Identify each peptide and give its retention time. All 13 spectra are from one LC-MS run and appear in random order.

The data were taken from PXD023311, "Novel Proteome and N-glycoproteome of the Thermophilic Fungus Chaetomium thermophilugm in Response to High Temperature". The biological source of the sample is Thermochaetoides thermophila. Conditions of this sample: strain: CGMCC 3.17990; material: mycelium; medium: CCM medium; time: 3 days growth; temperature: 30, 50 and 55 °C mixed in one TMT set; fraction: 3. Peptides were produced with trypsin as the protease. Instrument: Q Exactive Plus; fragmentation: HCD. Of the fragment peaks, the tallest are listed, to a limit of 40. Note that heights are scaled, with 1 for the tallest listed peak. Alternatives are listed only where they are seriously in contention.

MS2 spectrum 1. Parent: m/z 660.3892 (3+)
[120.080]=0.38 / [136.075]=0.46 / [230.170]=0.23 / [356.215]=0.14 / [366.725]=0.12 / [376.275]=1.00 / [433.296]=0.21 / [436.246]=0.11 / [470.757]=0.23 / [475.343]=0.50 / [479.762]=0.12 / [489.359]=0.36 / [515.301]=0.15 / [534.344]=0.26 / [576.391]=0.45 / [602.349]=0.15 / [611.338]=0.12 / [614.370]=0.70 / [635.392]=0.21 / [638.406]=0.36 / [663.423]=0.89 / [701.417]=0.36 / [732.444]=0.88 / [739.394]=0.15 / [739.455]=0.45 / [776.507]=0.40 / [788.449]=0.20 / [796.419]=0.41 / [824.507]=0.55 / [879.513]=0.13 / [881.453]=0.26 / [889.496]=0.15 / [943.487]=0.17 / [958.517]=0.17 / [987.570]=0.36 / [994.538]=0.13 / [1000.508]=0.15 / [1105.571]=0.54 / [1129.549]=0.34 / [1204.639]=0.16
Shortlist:
  [+229.1629]-DGLVPIYIFPTTGK[+229.1629] (prob. 99%)
Fragment ions: [(120.08, "imm. F"), (136.08, "imm. Y"), (230.17, "cleaved tag"), (366.73, "y5++"), (376.28, "y1"), (433.30, "y2"), (515.30, "b3"), (534.34, "y3"), (614.37, "b4"), (635.39, "y4"), (732.44, "y5"), (824.51, "b6"), (879.51, "y6"), (987.57, "b7")]
Elution time: 33.3 minutes

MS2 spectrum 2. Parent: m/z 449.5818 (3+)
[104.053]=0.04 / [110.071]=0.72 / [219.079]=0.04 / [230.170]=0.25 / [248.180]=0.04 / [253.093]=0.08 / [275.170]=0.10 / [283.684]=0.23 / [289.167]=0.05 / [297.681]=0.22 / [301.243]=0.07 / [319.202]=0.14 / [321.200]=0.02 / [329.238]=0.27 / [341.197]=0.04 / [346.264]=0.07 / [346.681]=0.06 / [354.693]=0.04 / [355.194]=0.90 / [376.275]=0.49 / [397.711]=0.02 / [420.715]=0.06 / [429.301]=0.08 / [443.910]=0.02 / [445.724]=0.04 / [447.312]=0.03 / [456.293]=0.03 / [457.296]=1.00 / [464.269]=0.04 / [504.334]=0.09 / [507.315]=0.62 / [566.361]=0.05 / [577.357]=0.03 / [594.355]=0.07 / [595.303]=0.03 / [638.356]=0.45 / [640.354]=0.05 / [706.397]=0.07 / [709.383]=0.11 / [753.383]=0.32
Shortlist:
  [+229.1629]-VQHDMMK[+229.1629] (prob. 99%)
Fragment ions: [(104.05, "imm. M"), (110.07, "imm. H"), (230.17, "cleaved tag"), (253.09, "int HD"), (289.17, "b3-NH3++"), (297.68, "b3++"), (301.24, "a1"), (329.24, "b1"), (346.68, "b4-NH3++"), (355.19, "b4++"), (376.28, "y1"), (420.72, "b5++"), (429.30, "a2"), (443.91, "precursor-NH3+++"), (445.72, "y5++"), (457.30, "b2"), (507.32, "y2"), (566.36, "a3"), (594.36, "b3"), (638.36, "y3"), (709.38, "b4"), (753.38, "y4")]
Elution time: 11.8 minutes

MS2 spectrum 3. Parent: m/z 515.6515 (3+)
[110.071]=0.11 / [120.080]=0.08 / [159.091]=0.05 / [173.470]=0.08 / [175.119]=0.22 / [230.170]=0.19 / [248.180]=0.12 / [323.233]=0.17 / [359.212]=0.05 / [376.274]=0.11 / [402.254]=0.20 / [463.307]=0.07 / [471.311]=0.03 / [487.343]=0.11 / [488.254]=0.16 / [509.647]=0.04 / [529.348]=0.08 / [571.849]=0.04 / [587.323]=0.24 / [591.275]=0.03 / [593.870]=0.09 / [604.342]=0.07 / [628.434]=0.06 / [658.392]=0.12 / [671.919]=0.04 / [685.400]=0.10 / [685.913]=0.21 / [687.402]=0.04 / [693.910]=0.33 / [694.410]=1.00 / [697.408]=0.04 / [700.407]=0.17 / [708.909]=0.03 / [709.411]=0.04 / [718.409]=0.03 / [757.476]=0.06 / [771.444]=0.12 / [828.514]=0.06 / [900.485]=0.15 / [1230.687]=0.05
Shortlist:
  [+229.1629]-EEVLAELK[+229.1629]R (prob. 99%)
Fragment ions: [(175.12, "y1"), (230.17, "cleaved tag"), (323.23, "y3++"), (359.21, "b1"), (488.25, "b2"), (509.65, "precursor-H2O+++"), (529.35, "y7++"), (587.32, "b3"), (593.87, "y8++"), (628.43, "y3-NH3"), (685.91, "b8++"), (700.41, "b4"), (757.48, "y4-NH3"), (771.44, "b5"), (828.51, "y5-NH3"), (900.49, "b6")]
Elution time: 21.6 minutes

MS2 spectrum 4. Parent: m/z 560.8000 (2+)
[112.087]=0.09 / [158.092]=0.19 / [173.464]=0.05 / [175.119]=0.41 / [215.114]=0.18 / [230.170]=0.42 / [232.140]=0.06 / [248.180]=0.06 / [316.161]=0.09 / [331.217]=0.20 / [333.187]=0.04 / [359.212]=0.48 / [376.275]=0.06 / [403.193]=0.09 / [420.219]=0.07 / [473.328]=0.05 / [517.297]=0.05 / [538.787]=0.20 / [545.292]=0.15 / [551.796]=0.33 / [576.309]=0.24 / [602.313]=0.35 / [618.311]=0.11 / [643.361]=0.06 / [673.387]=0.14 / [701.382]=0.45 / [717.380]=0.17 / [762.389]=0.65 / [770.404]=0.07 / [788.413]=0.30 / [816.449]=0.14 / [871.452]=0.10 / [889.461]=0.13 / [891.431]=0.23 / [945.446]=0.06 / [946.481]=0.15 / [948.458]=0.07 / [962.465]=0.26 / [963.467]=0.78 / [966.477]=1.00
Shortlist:
  [+229.1629]-EWGVSTGR (prob. 99%)
Fragment ions: [(112.09, "imm. R-NH3"), (158.09, "y1-NH3"), (175.12, "y1"), (215.11, "y2-NH3"), (230.17, "cleaved tag"), (232.14, "y2"), (316.16, "y3-NH3"), (331.22, "a1"), (333.19, "y3"), (359.21, "b1"), (403.19, "y4-NH3"), (420.22, "y4"), (517.30, "a2"), (545.29, "b2"), (551.80, "precursor-H2O++"), (576.31, "y6"), (602.31, "b3"), (673.39, "a4"), (701.38, "b4"), (762.39, "y7"), (770.40, "b5-H2O"), (788.41, "b5"), (871.45, "b6-H2O"), (889.46, "b6"), (946.48, "b7")]
Elution time: 15.7 minutes

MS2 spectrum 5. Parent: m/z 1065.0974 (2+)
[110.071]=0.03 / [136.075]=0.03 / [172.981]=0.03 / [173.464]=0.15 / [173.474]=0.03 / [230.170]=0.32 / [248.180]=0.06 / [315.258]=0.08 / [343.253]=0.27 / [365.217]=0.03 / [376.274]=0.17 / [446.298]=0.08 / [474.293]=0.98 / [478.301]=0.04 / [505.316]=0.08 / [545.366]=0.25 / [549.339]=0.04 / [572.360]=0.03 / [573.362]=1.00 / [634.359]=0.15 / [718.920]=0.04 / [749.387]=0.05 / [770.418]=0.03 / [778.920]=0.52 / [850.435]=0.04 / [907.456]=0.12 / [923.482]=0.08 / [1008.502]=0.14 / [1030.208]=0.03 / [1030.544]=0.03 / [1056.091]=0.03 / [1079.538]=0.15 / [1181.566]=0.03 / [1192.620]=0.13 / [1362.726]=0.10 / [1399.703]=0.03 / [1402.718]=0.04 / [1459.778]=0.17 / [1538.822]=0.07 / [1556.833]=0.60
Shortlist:
  [+229.1629]-LMVPPGLLATGTDEEK[+229.1629] (prob. 99%)
Fragment ions: [(230.17, "cleaved tag"), (315.26, "a1"), (343.25, "b1"), (365.22, "int PPGL"), (376.27, "y1"), (446.30, "a2"), (474.29, "b2"), (478.30, "int PPGLL"), (505.32, "y2"), (545.37, "a3"), (549.34, "int PPGLLA"), (573.36, "b3"), (634.36, "y3"), (749.39, "y4"), (778.92, "y13++"), (850.44, "y5"), (907.46, "y6"), (1008.50, "y7"), (1056.09, "precursor-H2O++"), (1079.54, "y8"), (1192.62, "y9"), (1362.73, "y11"), (1459.78, "y12"), (1538.82, "y13-H2O"), (1556.83, "y13")]
Elution time: 31.1 minutes

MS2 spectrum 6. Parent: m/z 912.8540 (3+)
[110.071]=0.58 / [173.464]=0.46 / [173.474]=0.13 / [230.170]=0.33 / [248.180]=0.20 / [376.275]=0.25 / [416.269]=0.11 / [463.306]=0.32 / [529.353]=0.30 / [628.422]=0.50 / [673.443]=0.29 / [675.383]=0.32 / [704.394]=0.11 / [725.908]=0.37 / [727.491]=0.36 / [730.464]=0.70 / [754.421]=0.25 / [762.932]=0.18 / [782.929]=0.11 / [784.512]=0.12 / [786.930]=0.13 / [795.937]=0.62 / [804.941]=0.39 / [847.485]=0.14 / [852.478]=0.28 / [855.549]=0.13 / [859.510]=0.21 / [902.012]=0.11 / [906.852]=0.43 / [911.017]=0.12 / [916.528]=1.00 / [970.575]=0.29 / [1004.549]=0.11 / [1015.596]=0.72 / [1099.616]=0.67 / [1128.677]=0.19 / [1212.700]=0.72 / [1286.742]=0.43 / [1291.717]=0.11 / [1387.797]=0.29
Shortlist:
  [+229.1629]-SVLVVGADELHTGTIVGEGPISK[+229.1629] (prob. 99%)
Fragment ions: [(110.07, "imm. H"), (230.17, "cleaved tag"), (376.28, "y1"), (416.27, "b2"), (463.31, "y2"), (529.35, "b3"), (628.42, "b4"), (673.44, "y4"), (675.38, "b11++"), (725.91, "b12++"), (727.49, "b5"), (730.46, "y5"), (754.42, "b13++"), (762.93, "y13++"), (784.51, "b6"), (795.94, "b14-H2O++"), (804.94, "b14++"), (852.48, "b15-H2O++"), (855.55, "b7"), (859.51, "y6"), (902.01, "b16-H2O++"), (906.85, "precursor-H2O+++"), (911.02, "b16++"), (916.53, "y7"), (970.58, "b8"), (1015.60, "y8"), (1099.62, "b9"), (1128.68, "y9"), (1212.70, "b10"), (1286.74, "y11"), (1387.80, "y12")]
Elution time: 27.1 minutes

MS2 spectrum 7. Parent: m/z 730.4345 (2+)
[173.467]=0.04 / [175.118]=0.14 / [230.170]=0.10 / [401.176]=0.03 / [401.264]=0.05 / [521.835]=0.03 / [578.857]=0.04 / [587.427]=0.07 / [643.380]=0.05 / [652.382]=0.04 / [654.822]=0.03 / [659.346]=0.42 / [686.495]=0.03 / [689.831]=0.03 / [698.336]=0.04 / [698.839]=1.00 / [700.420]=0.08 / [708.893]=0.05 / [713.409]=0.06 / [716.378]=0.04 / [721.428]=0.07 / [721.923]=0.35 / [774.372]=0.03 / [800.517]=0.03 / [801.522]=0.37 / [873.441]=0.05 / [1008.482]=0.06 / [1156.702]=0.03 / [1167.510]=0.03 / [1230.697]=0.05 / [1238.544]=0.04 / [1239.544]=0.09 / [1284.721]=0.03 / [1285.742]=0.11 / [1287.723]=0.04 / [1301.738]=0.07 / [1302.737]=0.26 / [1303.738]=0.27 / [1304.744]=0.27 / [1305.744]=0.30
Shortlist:
  [+229.1629]-K[+229.1629]VDLQNER (prob. 99%)
Fragment ions: [(175.12, "y1"), (230.17, "cleaved tag"), (401.18, "y3-NH3"), (521.84, "b5++"), (578.86, "b6++"), (587.43, "b1"), (643.38, "b7++"), (659.35, "y5"), (686.50, "b2"), (721.43, "precursor-H2O++"), (721.92, "precursor-NH3++"), (774.37, "y6"), (801.52, "b3"), (873.44, "y7"), (1156.70, "b6"), (1285.74, "b7")]
Elution time: 11.2 minutes

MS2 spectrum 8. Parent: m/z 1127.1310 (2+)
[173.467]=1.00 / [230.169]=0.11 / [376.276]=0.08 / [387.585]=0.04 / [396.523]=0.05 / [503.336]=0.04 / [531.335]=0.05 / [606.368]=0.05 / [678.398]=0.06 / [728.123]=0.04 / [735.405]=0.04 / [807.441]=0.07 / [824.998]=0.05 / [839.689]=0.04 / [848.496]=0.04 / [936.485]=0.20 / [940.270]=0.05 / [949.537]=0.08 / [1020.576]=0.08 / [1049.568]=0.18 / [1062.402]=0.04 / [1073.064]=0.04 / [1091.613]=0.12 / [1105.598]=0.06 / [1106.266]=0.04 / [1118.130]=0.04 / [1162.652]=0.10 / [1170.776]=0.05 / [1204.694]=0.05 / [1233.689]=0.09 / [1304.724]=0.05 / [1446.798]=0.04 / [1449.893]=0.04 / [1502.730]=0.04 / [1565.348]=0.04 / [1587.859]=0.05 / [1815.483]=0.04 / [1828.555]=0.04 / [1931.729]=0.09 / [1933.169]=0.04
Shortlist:
  [+229.1629]-TSLFEELIAATIEETK[+229.1629] (prob. 99%)
Fragment ions: [(230.17, "cleaved tag"), (376.28, "y1"), (503.34, "a3"), (531.34, "b3"), (606.37, "y3"), (678.40, "b4"), (735.41, "y4"), (807.44, "b5"), (848.50, "y5"), (936.49, "b6"), (949.54, "y6"), (1020.58, "y7"), (1049.57, "b7"), (1091.61, "y8"), (1118.13, "precursor-H2O++"), (1162.65, "b8"), (1204.69, "y9"), (1233.69, "b9"), (1304.72, "b10")]
Elution time: 38.2 minutes

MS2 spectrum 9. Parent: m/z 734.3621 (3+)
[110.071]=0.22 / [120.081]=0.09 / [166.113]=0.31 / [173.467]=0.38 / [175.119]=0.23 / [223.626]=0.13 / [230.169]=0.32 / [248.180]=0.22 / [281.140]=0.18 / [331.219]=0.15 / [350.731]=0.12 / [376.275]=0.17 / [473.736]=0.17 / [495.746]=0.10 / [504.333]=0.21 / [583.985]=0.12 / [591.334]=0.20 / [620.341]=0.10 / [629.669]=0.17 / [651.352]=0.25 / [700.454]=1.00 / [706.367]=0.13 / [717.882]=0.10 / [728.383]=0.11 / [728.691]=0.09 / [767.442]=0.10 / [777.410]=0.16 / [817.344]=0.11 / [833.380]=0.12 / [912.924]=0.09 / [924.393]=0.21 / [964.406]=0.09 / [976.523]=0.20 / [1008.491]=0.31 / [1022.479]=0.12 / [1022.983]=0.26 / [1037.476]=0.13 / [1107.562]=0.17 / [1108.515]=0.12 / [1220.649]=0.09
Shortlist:
  [+229.1629]-FGGSAGASSGVLFSADDDRR (prob. 99%)
Fragment ions: [(120.08, "imm. F"), (166.11, "y2++"), (175.12, "y1"), (223.63, "y3++"), (230.17, "cleaved tag"), (281.14, "y4++"), (331.22, "y2"), (706.37, "b6"), (728.69, "precursor-NH3+++"), (777.41, "b7"), (817.34, "y7-NH3"), (912.92, "y19++"), (964.41, "y8-NH3"), (1008.49, "b10"), (1107.56, "b11"), (1220.65, "b12")]
Elution time: 21.4 minutes

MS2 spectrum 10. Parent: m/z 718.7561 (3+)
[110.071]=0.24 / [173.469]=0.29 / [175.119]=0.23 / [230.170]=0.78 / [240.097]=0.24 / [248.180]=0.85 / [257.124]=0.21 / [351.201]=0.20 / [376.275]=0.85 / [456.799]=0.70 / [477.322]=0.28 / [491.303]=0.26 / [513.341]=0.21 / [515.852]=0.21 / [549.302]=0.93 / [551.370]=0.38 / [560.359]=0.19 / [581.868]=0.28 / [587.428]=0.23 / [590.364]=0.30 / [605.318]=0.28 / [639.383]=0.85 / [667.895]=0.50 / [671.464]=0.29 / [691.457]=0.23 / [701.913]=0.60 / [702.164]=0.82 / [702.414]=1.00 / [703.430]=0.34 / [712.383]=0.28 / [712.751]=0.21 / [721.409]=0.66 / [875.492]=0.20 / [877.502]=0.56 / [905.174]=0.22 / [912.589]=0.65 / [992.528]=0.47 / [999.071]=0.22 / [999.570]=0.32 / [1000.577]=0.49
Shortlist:
  [+229.1629]-K[+229.1629]IPDIHDGVMVDK[+229.1629] (prob. 99%)
Fragment ions: [(110.07, "imm. H"), (230.17, "cleaved tag"), (376.28, "y1"), (456.80, "b4++"), (491.30, "y2"), (513.34, "b5++"), (581.87, "b6++"), (587.43, "b1"), (590.36, "y3"), (639.38, "b7++"), (667.90, "b8++"), (712.75, "precursor-H2O+++"), (721.41, "y4"), (877.50, "y6"), (912.59, "b4"), (992.53, "y7")]
Elution time: 19.5 minutes

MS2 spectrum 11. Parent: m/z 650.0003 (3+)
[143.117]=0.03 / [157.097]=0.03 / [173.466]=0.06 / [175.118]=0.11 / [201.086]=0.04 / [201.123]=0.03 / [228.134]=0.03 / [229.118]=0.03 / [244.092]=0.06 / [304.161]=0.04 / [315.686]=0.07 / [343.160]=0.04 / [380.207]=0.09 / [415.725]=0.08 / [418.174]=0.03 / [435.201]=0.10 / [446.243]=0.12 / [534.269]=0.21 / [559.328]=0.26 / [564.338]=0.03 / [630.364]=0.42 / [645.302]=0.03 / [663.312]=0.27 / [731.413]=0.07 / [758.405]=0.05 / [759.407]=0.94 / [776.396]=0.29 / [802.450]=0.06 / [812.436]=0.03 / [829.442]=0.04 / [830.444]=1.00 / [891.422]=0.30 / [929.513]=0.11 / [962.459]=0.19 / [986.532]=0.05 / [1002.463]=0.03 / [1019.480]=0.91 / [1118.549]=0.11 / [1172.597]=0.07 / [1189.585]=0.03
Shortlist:
  [+229.1629]-TDLAEAVGADLEVMER (prob. 99%)
Fragment ions: [(157.10, "int VG"), (175.12, "y1"), (201.09, "int AE"), (201.12, "int DL-CO"), (228.13, "int AVG"), (229.12, "int DL"), (244.09, "int GAD"), (304.16, "y2"), (343.16, "int VGAD"), (418.17, "y3-NH3"), (435.20, "y3"), (446.24, "b2"), (534.27, "y4"), (559.33, "b3"), (630.36, "b4"), (645.30, "y5-H2O"), (663.31, "y5"), (731.41, "a5"), (759.41, "b5"), (776.40, "y6"), (802.45, "a6"), (812.44, "b6-H2O"), (830.44, "b6"), (891.42, "y7"), (929.51, "b7"), (962.46, "y8"), (986.53, "b8"), (1002.46, "y9-NH3"), (1019.48, "y9"), (1118.55, "y10"), (1172.60, "b10"), (1189.59, "y11")]
Elution time: 33.6 minutes

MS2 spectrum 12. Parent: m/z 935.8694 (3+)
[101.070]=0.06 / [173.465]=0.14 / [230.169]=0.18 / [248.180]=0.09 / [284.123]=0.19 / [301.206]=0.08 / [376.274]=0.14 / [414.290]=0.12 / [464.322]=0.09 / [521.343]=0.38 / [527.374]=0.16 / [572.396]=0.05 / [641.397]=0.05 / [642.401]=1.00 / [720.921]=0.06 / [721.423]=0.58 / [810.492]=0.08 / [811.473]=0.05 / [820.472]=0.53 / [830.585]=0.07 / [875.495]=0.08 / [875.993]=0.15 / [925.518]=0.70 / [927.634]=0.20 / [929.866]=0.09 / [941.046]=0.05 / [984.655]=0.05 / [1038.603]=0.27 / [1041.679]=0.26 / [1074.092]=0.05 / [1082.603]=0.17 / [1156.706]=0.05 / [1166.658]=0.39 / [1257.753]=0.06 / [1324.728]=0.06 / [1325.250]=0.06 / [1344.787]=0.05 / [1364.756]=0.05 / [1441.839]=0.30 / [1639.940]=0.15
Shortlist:
  [+229.1629]-ALLDPADIQPTPSTDGGPPK[+229.1629]K[+229.1629] (prob. 99%)
Fragment ions: [(101.07, "imm. Q"), (230.17, "cleaved tag"), (284.12, "int DPA"), (301.21, "b1"), (376.27, "y1"), (414.29, "b2"), (464.32, "y4++"), (521.34, "y6++"), (527.37, "b3"), (642.40, "b4"), (721.42, "y10++"), (810.49, "b6"), (811.47, "y12-H2O++"), (820.47, "y12++"), (830.59, "y3"), (875.50, "y13-H2O++"), (875.99, "y13-NH3++"), (925.52, "b7"), (927.63, "y4"), (929.87, "precursor-H2O+++"), (941.05, "y14++"), (984.66, "y5"), (1038.60, "b8"), (1041.68, "y6"), (1074.09, "y17-NH3++"), (1082.60, "y17++"), (1156.71, "y7"), (1166.66, "b9"), (1257.75, "y8"), (1344.79, "y9"), (1364.76, "b11"), (1441.84, "y10"), (1639.94, "y12")]
Elution time: 22.9 minutes

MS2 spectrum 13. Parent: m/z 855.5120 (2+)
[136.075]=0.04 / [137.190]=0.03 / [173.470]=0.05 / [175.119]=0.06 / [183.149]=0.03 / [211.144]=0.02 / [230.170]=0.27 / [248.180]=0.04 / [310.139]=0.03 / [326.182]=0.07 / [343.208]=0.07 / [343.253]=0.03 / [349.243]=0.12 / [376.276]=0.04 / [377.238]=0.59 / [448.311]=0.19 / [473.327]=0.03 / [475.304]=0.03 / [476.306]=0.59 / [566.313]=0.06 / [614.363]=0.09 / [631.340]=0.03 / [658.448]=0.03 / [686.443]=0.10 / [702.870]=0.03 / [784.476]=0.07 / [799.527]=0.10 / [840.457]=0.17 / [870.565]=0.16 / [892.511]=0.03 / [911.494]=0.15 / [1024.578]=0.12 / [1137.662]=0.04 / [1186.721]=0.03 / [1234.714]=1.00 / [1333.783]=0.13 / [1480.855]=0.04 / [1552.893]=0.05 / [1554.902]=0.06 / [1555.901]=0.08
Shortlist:
  [+229.1629]-FVPIIAPETAVPAR (prob. 99%)
Fragment ions: [(175.12, "y1"), (183.15, "int PI-CO"), (211.14, "int PI"), (230.17, "cleaved tag"), (326.18, "y3-NH3"), (343.21, "y3"), (349.24, "a1"), (377.24, "b1"), (448.31, "a2"), (476.31, "b2"), (614.36, "y6"), (658.45, "a4"), (686.44, "b4"), (799.53, "b5"), (840.46, "y8"), (870.57, "b6"), (911.49, "y9"), (1024.58, "y10"), (1137.66, "y11"), (1234.71, "y12"), (1333.78, "y13")]
Elution time: 28.9 minutes